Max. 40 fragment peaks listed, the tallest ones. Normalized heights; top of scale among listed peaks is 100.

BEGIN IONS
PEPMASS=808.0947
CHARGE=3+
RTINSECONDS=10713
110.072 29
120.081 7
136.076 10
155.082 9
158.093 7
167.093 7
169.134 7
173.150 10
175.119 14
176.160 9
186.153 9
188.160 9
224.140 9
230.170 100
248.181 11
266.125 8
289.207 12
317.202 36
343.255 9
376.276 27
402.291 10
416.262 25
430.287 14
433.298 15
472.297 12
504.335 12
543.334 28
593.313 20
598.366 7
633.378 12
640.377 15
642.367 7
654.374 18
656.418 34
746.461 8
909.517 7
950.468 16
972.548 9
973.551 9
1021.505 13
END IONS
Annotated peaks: 230.170: tag ion | 110.072: imm(H) | 376.276: y1 | 593.313: b3 | 950.468: b6 | 433.298: y2 | 1021.505: b7 | 633.378: y4 | 504.335: y3 | 136.076: imm(Y) | 746.461: y5 | 266.125: internal-AGH | 120.081: imm(F) | 909.517: y6
Ranked matches:
  [TMT6plex]-TFDLEDAVAGHQYLEAGK[TMT6plex] [confident, 99%]
Modified residues: a TMT 6/10/11-plex tag on the N-terminus and a TMT 6/10/11-plex tag on K18; Error: +1.7 ppm; Bonds covered: 9 of 17; Precursor neutral mass: 2421.262 Da

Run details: The analysed material came from Emiliania huxleyi. Protease used: trypsin. Fragment spectra were generated by HCD and measured on Q Exactive HF.